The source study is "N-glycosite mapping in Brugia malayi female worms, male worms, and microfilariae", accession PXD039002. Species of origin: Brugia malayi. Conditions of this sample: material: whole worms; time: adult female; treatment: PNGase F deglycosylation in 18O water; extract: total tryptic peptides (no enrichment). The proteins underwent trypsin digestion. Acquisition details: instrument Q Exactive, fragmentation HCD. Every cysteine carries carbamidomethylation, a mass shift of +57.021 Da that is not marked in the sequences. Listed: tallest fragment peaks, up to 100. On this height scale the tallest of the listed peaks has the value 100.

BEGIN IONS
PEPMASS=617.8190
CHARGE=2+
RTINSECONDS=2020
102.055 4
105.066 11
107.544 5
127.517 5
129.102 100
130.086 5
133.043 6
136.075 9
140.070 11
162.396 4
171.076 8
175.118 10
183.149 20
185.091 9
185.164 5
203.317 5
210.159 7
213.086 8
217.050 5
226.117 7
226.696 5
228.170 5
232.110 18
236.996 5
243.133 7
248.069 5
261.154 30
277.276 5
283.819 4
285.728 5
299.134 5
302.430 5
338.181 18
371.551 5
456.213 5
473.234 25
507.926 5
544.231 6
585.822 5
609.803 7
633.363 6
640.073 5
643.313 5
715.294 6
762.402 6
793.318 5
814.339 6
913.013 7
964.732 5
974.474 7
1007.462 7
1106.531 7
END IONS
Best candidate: KVLEYEPDNK
Confidence: 99%
Chemical formula: C55H87N13O19 | Error: -0.5 ppm | Share of listed intensity explained: 45% | Bond coverage: 5 of 9 | Order not shown by the fragments: L3-Y5, P7-D8, N9-K10
Explained peaks:
m/z 102.055: Imm-E
m/z 129.102: y1-H2O
m/z 130.086: y1-NH3
m/z 136.075: Imm-Y
m/z 210.159: b2-H2O
m/z 228.170: b2
m/z 261.154: y2
m/z 456.213: y4-NH3
m/z 473.234: y4
m/z 633.363: b5
m/z 762.402: b6
m/z 974.474: b8
m/z 1007.462: y8
m/z 1106.531: y9